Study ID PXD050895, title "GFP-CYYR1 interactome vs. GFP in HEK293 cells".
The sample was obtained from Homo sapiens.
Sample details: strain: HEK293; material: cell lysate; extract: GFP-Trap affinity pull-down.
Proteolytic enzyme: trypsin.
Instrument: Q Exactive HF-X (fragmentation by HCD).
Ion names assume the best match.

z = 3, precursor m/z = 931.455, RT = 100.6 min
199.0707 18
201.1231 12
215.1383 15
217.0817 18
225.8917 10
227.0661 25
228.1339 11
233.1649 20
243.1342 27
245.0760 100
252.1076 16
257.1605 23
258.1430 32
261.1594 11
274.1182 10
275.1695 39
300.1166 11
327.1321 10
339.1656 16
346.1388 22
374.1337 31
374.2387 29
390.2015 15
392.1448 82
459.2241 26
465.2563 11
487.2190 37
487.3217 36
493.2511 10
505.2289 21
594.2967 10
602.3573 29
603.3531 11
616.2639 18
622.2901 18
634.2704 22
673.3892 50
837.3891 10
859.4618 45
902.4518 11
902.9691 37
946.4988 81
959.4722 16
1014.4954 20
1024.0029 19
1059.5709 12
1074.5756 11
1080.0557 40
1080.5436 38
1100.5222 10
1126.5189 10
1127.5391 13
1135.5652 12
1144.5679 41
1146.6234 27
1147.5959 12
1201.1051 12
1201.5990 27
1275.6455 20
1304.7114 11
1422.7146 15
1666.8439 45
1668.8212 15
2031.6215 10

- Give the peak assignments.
  - y2, 275.17
- y3, 374.24
- y4, 487.32
- y5, 602.36
- y6, 673.39
- y7, 859.46
- y8, 946.50
- y9, 1059.57
- y10, 1146.62
- y11, 1275.65
- y12, 1422.71
- y14, 1666.84
- y15++, 902.45
- y16++, 959.47
- y18++, 1080.06
- y19++, 1144.57
- y20++, 1201.11
- b2, 245.08
- b3, 392.14
- b4, 505.23
- b5, 634.27
- b9, 1126.52
- y2-H2O, 257.16
- y2-NH3, 258.14
- y17-H2O++, 1014.50
- y19-H2O++, 1135.57
- b2-H2O, 227.07
- b3-H2O, 374.13
- b4-H2O, 487.22
- b5-H2O, 616.26
- a2, 217.08
- int. SL, 201.12
- int. LE-CO, 215.14
- int. VQ, 228.13
- int. FL-CO, 233.16
- int. LE, 243.13
- int. NH, 252.11
- int. FL, 261.16
- int. SW, 274.12
- int. FLE, 390.20
- int. IQNH, 493.25
- y20++ iso1, 1201.60

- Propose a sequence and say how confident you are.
  EDFLEIQNHPFFESLSWADLVQK, probability 99%

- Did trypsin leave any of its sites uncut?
  Count: 0.

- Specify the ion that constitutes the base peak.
  The peak at m/z 245.0760 is the ion b2, which here means the first 2 residues (ED), charge 1+.

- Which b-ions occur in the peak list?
  b2, b3, b4, b5 and b9.